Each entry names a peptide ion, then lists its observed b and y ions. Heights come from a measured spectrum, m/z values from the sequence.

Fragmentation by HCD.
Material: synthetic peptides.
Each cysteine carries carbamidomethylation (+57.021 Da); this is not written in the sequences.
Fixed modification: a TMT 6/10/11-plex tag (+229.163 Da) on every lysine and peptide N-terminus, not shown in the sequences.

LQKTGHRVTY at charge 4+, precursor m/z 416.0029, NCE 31
182.081 42 y1
283.129 16 y2
338.182 21 y5++
343.254 54 b1
375.238 31 b6+++
414.789 100 b3++
427.271 70 b7+++
460.294 15 b8+++
465.313 21 b4++
471.313 15 b2
493.824 63 b5++
493.977 37 b9+++
538.298 39 y4
562.353 16 b6++
595.846 16 y8++
640.404 5 b7++
659.875 4 y9++
675.357 48 y5
732.379 62 y6
833.426 27 y7

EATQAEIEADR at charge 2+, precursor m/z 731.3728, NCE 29
175.119 100 y1
290.146 3 y2
359.213 32 b1
361.183 37 y3
430.250 17 b2
490.226 8 y4
531.298 13 b3
603.310 39 y5
659.356 17 b4
803.389 16 y7
859.436 56 b6
931.448 7 y8
972.520 25 b7
1032.496 19 y9
1101.562 45 b8
1103.533 30 y10
1172.600 9 b9
1287.627 85 b10

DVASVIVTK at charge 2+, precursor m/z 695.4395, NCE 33
345.197 87 b1
376.276 61 y1
444.266 77 b2
477.323 86 y2
515.303 53 b3
576.392 77 y3
602.335 62 b4
689.476 100 y4
701.403 89 b5
788.544 21 y5
814.487 78 b6
875.576 52 y6
913.556 44 b7
946.613 54 y7
1014.603 11 b8
1045.682 22 y8

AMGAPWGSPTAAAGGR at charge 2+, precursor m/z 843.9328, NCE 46
175.119 32 y1
232.140 5 y2
289.162 7 y3
301.207 94 b1
360.199 11 y4
394.206 5 y9++
431.236 13 y5
432.248 59 b2
489.269 100 b3
502.273 12 y6
560.306 81 b4
603.321 3 y7
657.359 6 b5
700.374 19 y8
787.406 6 y9
843.438 7 b6
844.427 14 y10
900.460 10 b7
987.492 8 b8
1030.506 5 y11
1127.559 11 y12
1255.618 3 y14
1256.630 2 b11
1386.658 2 y15

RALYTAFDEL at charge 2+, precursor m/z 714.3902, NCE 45
132.102 54 y1
386.271 59 b1
417.755 100 b5++
453.274 52 b6++
457.308 21 b2
526.808 15 b7++
570.393 27 b3
584.322 77 b8++
733.456 42 b4
834.503 71 b5
905.541 54 b6
1167.636 38 b8

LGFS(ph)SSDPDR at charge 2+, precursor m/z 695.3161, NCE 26
175.119 23 y1
343.254 8 b1
387.199 100 y3
400.276 3 b2
502.226 1 y4
547.344 3 b3
676.290 5 y6
1003.434 9 b7

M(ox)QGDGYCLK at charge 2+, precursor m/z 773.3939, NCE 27
376.276 56 y1
377.206 36 b1
489.360 14 y2
505.264 15 b2
562.286 6 b3
649.390 14 y3
677.313 93 b4
734.334 3 b5
812.454 6 y4
869.475 100 y5
897.397 7 b6
1041.524 11 y7
1057.428 4 b7
1169.582 8 y8